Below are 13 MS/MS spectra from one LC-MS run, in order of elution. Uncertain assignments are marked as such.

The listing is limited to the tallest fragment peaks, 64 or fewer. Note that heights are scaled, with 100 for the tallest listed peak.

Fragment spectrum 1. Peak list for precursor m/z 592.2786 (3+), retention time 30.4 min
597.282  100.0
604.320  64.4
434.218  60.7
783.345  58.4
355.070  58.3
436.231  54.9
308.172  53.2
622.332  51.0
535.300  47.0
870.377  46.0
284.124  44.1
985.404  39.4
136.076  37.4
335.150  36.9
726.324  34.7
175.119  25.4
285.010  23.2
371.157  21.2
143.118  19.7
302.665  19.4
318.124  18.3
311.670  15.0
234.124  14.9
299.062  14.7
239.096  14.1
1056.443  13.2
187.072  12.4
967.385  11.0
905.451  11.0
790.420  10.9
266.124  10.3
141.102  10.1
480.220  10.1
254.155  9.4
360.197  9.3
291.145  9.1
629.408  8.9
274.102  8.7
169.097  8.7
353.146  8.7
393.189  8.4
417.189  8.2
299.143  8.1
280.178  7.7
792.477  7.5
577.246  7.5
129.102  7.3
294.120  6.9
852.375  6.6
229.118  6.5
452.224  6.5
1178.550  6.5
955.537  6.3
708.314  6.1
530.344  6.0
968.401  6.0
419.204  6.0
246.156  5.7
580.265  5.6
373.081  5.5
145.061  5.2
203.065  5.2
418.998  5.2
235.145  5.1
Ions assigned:
136.076	imm(Y)
141.102	int(PA-CO)
143.118	a1+
145.061	int(SG)
169.097	int(PA)
175.119	y1+
187.072	int(AD)
203.065	int(DS)
266.124	int(HQ)
274.102	int(ADS)
280.178	a2+
284.124	int(PAD)
299.143	y4++
302.665	b5-H2O++
308.172	b2+
311.670	b5++
318.124	y2-NH3+
335.150	y2+
360.197	b6++
371.157	int(SPAD)
417.189	y3-NH3+
419.204	b3-NH3+
434.218	y3+
436.231	b3+
452.224	int(HQVS)
535.300	b4+
577.246	y10++
597.282	y4+
604.320	b5-H2O+
622.332	b5+
708.314	y5-H2O+
726.324	y5+
783.345	y6+
790.420	b7+
852.375	y7-H2O+
870.377	y7+
905.451	b8+
985.404	y8+
1056.443	y9+
1178.550	b11+
Sequence: [+57.0215]-LHQVSPADSGEYVC[+57.0215]R, 70% or LH[+57.0215]QVSPADSGEYVC[+57.0215]R, 5% or another sequence or form, 25%
The site of the modification is ambiguous.

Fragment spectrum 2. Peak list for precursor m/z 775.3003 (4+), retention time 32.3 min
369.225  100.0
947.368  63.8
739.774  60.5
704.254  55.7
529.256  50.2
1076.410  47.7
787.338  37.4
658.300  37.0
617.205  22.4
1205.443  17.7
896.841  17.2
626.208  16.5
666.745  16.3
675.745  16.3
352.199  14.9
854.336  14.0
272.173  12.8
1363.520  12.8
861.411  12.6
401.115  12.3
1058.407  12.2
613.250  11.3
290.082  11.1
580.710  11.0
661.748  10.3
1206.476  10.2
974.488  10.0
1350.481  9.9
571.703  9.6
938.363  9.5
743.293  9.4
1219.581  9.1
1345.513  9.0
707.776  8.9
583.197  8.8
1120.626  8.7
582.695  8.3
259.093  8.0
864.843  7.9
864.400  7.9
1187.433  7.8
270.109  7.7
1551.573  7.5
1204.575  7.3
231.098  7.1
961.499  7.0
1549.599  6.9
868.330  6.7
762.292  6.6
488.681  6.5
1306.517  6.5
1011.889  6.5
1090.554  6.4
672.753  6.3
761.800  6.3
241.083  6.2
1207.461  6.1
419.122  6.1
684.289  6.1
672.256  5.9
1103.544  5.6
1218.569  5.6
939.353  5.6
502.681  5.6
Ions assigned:
231.098	int(TE)
241.083	int(EE-H2O)
259.093	int(EE)
272.173	y2+
290.082	int(EC[+57.0215])
352.199	y3-NH3+
369.225	y3+
401.115	int(EEC[+57.0215]-H2O)
419.122	int(EEC[+57.0215])
502.681	b7++
529.256	y4+
582.695	b8++
583.197	b8++ 13C
613.250	b4+
617.205	b9-H2O++
626.208	b9++
658.300	y5+
666.745	b10-H2O++
675.745	b10++
684.289	b5+
704.254	b11++
739.774	b12++
787.338	y6+
868.330	b14++
896.841	b15++
938.363	b16-H2O++
947.368	y7+
1011.889	b17++
1058.407	y8-H2O+
1076.410	y8+
1187.433	y9-H2O+
1205.443	y9+
1306.517	y10+
1345.513	y11-H2O+
1350.481	b10+
1363.520	y11+
1549.599	b13+
Sequence: H[+57.0215]RM[+15.9949]DAC[+57.0215]C[+57.0215]C[+57.0215]SVGAAWGTEEC[+57.0215]EEC[+57.0215]PPR, 50% or [+57.0215]-HRM[+15.9949]DAC[+57.0215]C[+57.0215]C[+57.0215]SVGAAWGTEEC[+57.0215]EEC[+57.0215]PPR, 15% or another sequence or form, 35%
The site of the modification is ambiguous.

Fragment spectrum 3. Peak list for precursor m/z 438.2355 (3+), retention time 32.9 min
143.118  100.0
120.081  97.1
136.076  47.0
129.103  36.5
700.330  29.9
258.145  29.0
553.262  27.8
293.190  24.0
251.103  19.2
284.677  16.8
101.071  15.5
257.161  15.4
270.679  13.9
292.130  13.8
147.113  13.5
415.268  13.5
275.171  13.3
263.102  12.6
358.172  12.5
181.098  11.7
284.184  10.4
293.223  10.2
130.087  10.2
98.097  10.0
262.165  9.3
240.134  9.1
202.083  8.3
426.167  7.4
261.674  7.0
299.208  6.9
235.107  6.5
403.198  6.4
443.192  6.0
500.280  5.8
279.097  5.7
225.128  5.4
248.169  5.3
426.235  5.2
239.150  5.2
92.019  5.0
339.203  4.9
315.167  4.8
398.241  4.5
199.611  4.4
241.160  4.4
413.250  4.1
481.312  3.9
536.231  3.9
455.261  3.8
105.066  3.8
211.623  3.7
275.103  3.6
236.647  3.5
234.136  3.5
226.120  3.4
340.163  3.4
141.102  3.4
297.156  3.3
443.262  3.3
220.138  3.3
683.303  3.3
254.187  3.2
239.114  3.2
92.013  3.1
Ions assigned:
101.071	imm(Q)
120.081	imm(F)
129.103	y1-H2O+
130.087	y1-NH3+
136.076	imm(Y)
141.102	b2-H2O++
143.118	a1+
147.113	y1+
202.083	int(NS)
235.107	int(FD-CO)
251.103	int(DY-CO)
257.161	y2-H2O+
258.145	y2-NH3+
263.102	int(FD)
275.171	y2+
279.097	int(DY)
292.130	int(YQ)
297.156	int(NSL-H2O)
299.208	b2+
315.167	int(NSL)
413.250	b3+
426.167	int(FDY)
443.262	int(KNSL)
500.280	b4+
536.231	y4-NH3+
553.262	y4+
683.303	y5-NH3+
700.330	y5+
Sequence: [+57.0215]-LKNSLFDYQK, 65% or LK[+57.0215]NSLFDYQK, 5% or another sequence or form, 30%
The site of the modification is ambiguous.

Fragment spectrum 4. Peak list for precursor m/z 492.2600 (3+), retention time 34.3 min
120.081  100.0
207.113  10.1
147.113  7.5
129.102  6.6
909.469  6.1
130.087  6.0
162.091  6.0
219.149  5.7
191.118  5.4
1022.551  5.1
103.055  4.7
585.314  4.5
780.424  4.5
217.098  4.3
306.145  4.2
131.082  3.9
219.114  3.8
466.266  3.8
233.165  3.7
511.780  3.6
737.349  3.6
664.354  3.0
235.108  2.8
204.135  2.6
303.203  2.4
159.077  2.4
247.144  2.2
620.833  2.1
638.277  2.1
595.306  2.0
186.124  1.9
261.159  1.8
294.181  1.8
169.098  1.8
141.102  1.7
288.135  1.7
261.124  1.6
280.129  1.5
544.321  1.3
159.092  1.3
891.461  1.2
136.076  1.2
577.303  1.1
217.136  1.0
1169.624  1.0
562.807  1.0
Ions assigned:
120.081	imm(F)
129.102	y1-H2O+
130.087	y1-NH3+
131.082	int(SA-CO)
136.076	imm(Y)
147.113	y1+
159.077	int(SA)
191.118	int(AF-CO)
207.113	a2+
217.098	b2-H2O+
219.114	int(AF)
233.165	int(FL-CO)
235.108	b2+
261.159	int(FL)
288.135	b3-H2O+
303.203	y3+
306.145	b3+
466.266	y4+
511.780	y8++
577.303	y5-H2O+
585.314	y9++
595.306	y5+
620.833	y10++
664.354	y11++
780.424	y6+
891.461	y7-H2O+
909.469	y7+
1022.551	y8+
1169.624	y9+
Sequence: FSAFLEK[+57.0215]EYGVK, 70% or another sequence or form, 30%

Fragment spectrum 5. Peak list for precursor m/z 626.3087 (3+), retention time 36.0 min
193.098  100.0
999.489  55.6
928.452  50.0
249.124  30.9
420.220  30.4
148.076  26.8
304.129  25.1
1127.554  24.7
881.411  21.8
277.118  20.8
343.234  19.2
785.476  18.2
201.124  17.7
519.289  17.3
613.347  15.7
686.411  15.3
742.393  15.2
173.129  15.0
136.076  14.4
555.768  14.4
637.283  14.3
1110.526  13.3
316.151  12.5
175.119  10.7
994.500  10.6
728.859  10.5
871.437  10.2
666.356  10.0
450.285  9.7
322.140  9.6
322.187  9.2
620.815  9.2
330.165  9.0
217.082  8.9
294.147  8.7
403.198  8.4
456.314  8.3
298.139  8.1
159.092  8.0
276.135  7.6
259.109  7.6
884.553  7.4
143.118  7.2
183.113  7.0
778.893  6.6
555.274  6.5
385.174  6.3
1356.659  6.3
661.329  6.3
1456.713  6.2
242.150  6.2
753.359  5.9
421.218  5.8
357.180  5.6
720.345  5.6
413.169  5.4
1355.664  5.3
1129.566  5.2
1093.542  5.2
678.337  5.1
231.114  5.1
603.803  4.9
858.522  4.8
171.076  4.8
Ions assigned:
136.076	imm(Y)
173.129	int(TV-CO)
175.119	y1+
183.113	int(TV-H2O)
193.098	a1+
201.124	int(TV)
217.082	int(TD)
242.150	int(LQ)
294.147	a2+
298.139	int(VTD-H2O)
304.129	b2-H2O+
316.151	int(VTD)
322.140	b2+
322.187	y2+
330.165	int(TDL)
357.180	int(DLQ)
403.198	b3-H2O+
450.285	y3+
555.274	y9-H2O++
555.768	y9-NH3++
613.347	y4+
620.815	y10++
637.283	b5+
678.337	y11++
720.345	y12-NH3++
728.859	y12++
742.393	y5+
871.437	y6+
928.452	y7+
999.489	y8+
1110.526	y9-NH3+
1127.554	y9+
1355.664	y11+
1356.659	y11+ 13C
1456.713	y12+
Sequence: [+57.0215]-YTVTDLQAGEEYKFR, 70% or another sequence or form, 30%

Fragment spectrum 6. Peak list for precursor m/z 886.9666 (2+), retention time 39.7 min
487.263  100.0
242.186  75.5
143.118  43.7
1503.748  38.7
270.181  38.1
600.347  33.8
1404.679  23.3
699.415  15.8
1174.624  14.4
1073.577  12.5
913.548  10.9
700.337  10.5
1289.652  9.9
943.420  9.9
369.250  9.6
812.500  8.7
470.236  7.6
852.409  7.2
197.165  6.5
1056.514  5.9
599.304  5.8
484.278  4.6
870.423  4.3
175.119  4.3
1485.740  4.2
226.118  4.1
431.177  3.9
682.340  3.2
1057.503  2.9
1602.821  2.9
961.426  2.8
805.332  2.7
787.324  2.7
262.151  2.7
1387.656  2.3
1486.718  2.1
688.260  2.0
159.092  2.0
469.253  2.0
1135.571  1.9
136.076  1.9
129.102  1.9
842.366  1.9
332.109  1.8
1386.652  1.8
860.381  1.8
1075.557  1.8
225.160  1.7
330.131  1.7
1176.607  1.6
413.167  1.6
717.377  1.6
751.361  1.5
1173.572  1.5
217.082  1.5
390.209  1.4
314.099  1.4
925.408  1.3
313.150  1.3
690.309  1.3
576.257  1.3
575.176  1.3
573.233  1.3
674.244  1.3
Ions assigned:
143.118	a1+
175.119	y1+
217.082	int(DT)
226.118	int(PQ)
242.186	a2+
262.151	y2+
270.181	b2+
313.150	int(PQS)
314.099	int(DDT-H2O)
330.131	int(VDD)
332.109	int(DDT)
369.250	b3+
390.209	y3+
431.177	int(VDDT)
469.253	y4-H2O+
470.236	y4-NH3+
484.278	b4+
487.263	y4+
599.304	b5+
600.347	y5+
682.340	b6-H2O+
699.415	y6+
812.500	y7+
842.366	b7-H2O+
860.381	b7+
913.548	y8+
943.420	b8-H2O+
961.426	b8+
1073.577	y9+
1173.572	b10+
1174.624	y10+
1289.652	y11+
1387.656	y12-NH3+
1404.679	y12+
1485.740	y13-H2O+
1486.718	y13-NH3+
1503.748	y13+
1602.821	y14+
Sequence: [+57.0215]-LVVDDTC[+57.0215]TLVIPQSR, 75% or another sequence or form, 25%

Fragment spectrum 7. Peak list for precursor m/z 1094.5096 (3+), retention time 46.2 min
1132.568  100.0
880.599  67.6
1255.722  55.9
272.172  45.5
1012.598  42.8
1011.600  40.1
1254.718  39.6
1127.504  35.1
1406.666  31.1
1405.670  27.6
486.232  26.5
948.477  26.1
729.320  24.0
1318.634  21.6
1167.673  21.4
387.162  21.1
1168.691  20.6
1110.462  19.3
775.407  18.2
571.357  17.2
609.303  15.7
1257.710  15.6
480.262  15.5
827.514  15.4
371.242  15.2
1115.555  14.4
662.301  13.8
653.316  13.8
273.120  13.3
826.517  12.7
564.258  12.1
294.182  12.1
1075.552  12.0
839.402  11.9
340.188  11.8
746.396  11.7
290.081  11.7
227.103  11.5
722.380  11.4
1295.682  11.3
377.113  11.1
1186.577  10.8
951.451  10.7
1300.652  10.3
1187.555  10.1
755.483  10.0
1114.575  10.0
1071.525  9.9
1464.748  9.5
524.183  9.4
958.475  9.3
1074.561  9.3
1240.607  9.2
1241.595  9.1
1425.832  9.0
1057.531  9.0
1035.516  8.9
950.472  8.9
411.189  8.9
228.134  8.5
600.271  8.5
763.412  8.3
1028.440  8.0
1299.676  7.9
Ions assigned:
273.120	b2+
294.182	y2+
340.188	int(PEI)
377.113	int(SC[+57.0215]E)
387.162	b3+
411.189	int(EPSP)
480.262	y3+
486.232	b4+
524.183	int(FSC[+57.0215]E)
600.271	b5+
609.303	y4+
653.316	int(PSPEIE)
722.380	y5+
729.320	b6+
948.477	y7+
1028.440	b9+
1035.516	y8+
1115.555	y9-NH3+
1127.504	b10+
1132.568	y9+
1240.607	b11+
1318.634	y11+
1405.670	y12+
1406.666	y12+ 13C
Sequence: [+57.0215]-SQNVNEGQNVLFSC[+57.0215]EISGEPSPEIEWFK, 70% or another sequence or form, 30%

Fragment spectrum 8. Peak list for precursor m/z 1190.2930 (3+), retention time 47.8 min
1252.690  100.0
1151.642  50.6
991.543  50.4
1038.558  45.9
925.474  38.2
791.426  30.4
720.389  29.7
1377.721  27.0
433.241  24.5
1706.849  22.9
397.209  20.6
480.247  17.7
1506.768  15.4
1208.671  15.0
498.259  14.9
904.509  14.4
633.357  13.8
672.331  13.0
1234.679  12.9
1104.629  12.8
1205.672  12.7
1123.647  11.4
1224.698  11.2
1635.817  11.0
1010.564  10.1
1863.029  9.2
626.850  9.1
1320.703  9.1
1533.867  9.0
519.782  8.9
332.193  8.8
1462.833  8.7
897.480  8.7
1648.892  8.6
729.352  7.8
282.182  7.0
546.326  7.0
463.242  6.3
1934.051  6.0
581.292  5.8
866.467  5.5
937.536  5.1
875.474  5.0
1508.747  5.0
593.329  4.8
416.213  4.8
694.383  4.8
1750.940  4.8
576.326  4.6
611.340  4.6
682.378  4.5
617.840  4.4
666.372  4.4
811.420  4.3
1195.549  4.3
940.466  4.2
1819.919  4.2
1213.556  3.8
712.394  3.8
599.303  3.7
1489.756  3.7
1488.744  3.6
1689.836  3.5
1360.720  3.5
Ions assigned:
282.182	int(PLA)
332.193	y3+
397.209	int(PLAD)
416.213	y4-NH3+
433.241	y4+
463.242	b8++
498.259	int(PLADT)
519.782	b9++
546.326	y5+
576.326	b10++
611.340	int(PLADTI)
617.840	b11-H2O++
626.850	b11++
633.357	y6+
666.372	b12-H2O++
672.331	b5+
720.389	y7+
729.352	b6+
791.426	y8+
866.467	b16-H2O++
875.474	b16++
897.480	a8+
904.509	y9+
925.474	b8+
991.543	y10+
1010.564	a9+
1038.558	b9+
1104.629	y11+
1123.647	a10+
1151.642	b10+
1205.672	y12+
1224.698	a11+
1234.679	b11-H2O+
1252.690	b11+
1320.703	y13+
1377.721	y14+
1462.833	b13+
1488.744	y15-H2O+
1489.756	y15-H2O+ 13C
1506.768	y15+
1533.867	b14+
1635.817	y16+
1648.892	b15+
1706.849	y17+
1819.919	y18+
1863.029	b17+
1934.051	b18+
Sequence: [+57.0215]-SLREEGPVILTPLADTIAEEGDTISLASSITNAK, 50% or SLRE[+57.0215]EGPVILTPLADTIAEEGDTISLASSITNAK, 5% or SLREE[+57.0215]GPVILTPLADTIAEEGDTISLASSITNAK, 5% or another sequence or form, 40%
The site of the modification is ambiguous.

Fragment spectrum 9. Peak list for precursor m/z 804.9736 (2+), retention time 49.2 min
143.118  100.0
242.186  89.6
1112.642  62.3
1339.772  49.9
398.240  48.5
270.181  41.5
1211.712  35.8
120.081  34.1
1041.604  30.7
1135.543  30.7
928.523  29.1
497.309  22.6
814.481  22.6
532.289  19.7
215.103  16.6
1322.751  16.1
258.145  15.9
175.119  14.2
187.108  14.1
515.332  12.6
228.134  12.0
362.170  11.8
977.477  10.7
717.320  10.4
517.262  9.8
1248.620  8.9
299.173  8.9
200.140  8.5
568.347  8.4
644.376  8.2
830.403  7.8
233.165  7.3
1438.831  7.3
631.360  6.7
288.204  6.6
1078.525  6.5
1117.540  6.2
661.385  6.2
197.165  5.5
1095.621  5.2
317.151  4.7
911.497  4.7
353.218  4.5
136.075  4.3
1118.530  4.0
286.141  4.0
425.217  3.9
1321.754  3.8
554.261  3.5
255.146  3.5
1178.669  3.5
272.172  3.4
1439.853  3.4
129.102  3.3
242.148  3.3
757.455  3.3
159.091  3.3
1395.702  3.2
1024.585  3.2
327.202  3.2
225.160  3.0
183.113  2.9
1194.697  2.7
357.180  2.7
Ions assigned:
143.118	a1+
175.119	y1+
200.140	int(VQ-CO)
228.134	int(VQ)
242.186	a2+
270.181	b2+
288.204	y2+
299.173	int(QVA)
327.202	int(VQV)
357.180	int(LEN)
398.240	b3+
497.309	b4+
515.332	y4+
568.347	b5+
644.376	y5+
661.385	y12-H2O++
757.455	y6+
814.481	y7+
911.497	y8-NH3+
928.523	y8+
1024.585	y9-NH3+
1041.604	y9+
1095.621	y10-NH3+
1112.642	y10+
1194.697	y11-NH3+
1211.712	y11+
1321.754	b12+
1322.751	y12-NH3+
1339.772	y12+
1438.831	y13+
Sequence: [+57.0215]-IVQVALNGLENILR, 85% or another sequence or form, 15%
From protein: Importin subunit alpha (KPNA1, A0A0B8RTI9)

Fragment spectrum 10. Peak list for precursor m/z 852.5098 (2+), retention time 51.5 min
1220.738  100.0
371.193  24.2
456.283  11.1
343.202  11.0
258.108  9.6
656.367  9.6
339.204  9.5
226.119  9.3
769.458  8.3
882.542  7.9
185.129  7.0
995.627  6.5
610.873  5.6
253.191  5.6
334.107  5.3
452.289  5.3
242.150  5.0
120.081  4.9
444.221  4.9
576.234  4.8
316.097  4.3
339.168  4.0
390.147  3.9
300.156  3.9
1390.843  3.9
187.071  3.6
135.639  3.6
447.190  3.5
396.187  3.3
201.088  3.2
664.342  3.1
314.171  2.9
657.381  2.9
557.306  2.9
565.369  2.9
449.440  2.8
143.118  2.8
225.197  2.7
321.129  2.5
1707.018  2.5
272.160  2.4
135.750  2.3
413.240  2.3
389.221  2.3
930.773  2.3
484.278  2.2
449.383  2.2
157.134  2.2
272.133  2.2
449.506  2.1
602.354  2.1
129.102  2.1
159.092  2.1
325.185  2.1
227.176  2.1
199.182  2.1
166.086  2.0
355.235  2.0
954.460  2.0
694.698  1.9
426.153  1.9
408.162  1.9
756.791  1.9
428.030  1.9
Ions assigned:
157.134	a2+
185.129	b2+
187.071	int(EG)
199.182	int(LL-CO)
201.088	int(AE)
226.119	int(PQ)
227.176	int(LL)
242.150	int(QL)
258.108	int(AEG)
272.133	y2+
300.156	int(EGI)
314.171	b3+
339.204	int(IPQ)
355.235	int(QLL)
371.193	b4+
444.221	y4+
452.289	int(IPQL)
456.283	a5+
484.278	b5+
557.306	y5+
565.369	int(PQLLI)
602.354	y11-NH3++
610.873	y11++
656.367	y6+
769.458	y7+
882.542	y8+
995.627	y9+
1220.738	y11+
1390.843	y13+
Sequence: IAEGIPQLLIVLTAD[-18.0106]R, 80% or another sequence or form, 20%

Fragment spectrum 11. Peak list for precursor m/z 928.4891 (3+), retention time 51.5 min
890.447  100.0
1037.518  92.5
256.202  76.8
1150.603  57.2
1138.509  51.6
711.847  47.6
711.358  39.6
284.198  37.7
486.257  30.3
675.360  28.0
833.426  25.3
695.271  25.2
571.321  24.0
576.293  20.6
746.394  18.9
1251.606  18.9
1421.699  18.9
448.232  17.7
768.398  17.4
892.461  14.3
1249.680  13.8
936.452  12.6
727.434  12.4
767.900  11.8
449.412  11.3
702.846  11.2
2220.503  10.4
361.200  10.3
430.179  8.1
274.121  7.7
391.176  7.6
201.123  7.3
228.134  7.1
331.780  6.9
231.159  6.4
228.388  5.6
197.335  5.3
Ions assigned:
201.123	int(LS)
228.134	int(VQ)
256.202	a2+
274.121	int(SW)
284.198	b2+
361.200	y2+
448.232	y3+
486.257	b4+
576.293	y4+
675.360	y5+
695.271	int(PGDYFD)
702.846	b12-NH3++
711.358	b12++
727.434	b6+
746.394	y6+
767.900	b13++
768.398	b13++ 13C
833.426	y7+
890.447	y8+
1037.518	y9+
1150.603	y10+
1249.680	y11+
1421.699	b12+
Sequence: [+57.0215]-ILSDLKPGDYFDLVLFGSAVQSWR, 65% or another sequence or form, 35%

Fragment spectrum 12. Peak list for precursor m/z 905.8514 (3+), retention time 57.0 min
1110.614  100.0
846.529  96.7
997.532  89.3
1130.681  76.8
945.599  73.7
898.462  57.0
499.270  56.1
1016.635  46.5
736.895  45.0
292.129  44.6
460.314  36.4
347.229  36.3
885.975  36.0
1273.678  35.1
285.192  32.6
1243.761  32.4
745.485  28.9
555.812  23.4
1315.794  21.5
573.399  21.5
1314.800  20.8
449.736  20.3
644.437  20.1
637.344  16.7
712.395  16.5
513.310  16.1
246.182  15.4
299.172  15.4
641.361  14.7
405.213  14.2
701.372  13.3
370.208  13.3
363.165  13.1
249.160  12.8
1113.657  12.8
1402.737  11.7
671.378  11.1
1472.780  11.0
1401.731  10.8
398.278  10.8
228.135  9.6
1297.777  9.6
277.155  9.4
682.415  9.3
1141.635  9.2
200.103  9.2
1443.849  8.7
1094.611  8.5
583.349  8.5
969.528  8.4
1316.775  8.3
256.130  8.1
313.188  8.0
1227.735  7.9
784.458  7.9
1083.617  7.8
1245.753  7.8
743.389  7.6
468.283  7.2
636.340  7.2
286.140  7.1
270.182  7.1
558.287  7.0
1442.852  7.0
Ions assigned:
200.103	int(QA)
228.135	int(LN)
246.182	y2+
249.160	int(LY-CO)
277.155	int(LY)
285.192	b2+
286.140	int(GEV)
292.129	int(YQ)
299.172	int(ALN)
313.188	int(QAL)
347.229	y3+
363.165	int(YQA)
370.208	int(ALNA)
398.278	b3+
405.213	int(LYQ)
449.736	b8++
460.314	y4+
499.270	b9++
513.310	b4+
555.812	b10++
573.399	y5+
637.344	b11++
641.361	b5+
644.437	y6+
701.372	b12++
712.395	b6+
736.895	b13++
745.485	y7+
846.529	y8+
885.975	b16++
898.462	b8+
945.599	y9+
997.532	b9+
1016.635	y10+
1110.614	b10+
1113.657	y11-NH3+
1130.681	y11+
1243.761	y12+
1273.678	b11+
1297.777	y13-NH3+
1314.800	y13+
1315.794	y13+ 13C
1401.731	b12+
1402.737	b12+ 13C
1442.852	y14+
1443.849	y14+ 13C
1472.780	b13+
Sequence: VK[+57.0215]LDQAGEVLYQALNAVTTAILTVK, 30% or [+57.0215]-VKLDQAGEVLYQALNAVTTAILTVK, 30% or another sequence or form, 40%
The site of the modification is ambiguous.

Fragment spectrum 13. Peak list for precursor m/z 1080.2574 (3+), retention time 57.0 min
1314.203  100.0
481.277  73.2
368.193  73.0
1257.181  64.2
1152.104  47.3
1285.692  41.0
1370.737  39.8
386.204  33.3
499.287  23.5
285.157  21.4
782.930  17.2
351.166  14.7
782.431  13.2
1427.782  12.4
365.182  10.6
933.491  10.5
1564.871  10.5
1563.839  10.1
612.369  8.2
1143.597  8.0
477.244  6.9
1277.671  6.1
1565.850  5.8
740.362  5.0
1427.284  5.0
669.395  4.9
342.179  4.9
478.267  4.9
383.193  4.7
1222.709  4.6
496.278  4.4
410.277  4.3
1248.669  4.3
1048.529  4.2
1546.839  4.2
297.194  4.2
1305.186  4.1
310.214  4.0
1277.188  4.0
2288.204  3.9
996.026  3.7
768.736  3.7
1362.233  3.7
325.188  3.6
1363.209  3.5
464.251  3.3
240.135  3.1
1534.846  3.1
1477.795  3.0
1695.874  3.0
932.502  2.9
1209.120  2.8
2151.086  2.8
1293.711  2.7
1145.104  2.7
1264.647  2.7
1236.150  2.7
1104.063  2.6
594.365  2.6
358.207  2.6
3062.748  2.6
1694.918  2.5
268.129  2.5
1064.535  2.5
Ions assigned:
268.129	b2-NH3+
285.157	b2+
325.188	int(IPN)
358.207	a3+
368.193	b3-H2O+
386.204	b3+
477.244	y5+
481.277	b4-H2O+
499.287	b4+
594.365	b5-H2O+
612.369	b5+
669.395	b6+
782.431	y14++
782.930	y14++ 13C
933.491	y9+
996.026	y19++
1048.529	y10+
1143.597	y22-NH3++
1145.104	b22-NH3++
1152.104	y22++
1248.669	y24-NH3++
1257.181	y24++
1277.188	y25-NH3++
1285.692	y25++
1305.186	y26-H2O++
1314.203	y26++
1362.233	y27-NH3++
1370.737	y27++
1427.284	y28++
1427.782	y28++ 13C
1477.795	y29++
1546.839	y14-NH3+
1563.839	y14+
Sequence: [+43.0058]-QLTLLGGPIPNTGAALDFVLRDILTESAGSR, 40% or another sequence or form, 60%

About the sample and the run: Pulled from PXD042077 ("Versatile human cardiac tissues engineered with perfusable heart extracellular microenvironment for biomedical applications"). The biological source of the sample is Sus scrofa domesticus. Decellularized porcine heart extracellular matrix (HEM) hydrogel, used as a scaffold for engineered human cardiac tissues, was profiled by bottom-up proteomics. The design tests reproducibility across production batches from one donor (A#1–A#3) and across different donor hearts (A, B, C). The proteins were cleaved with trypsin. Precursors were fragmented using HCD; instrument: Q Exactive HF.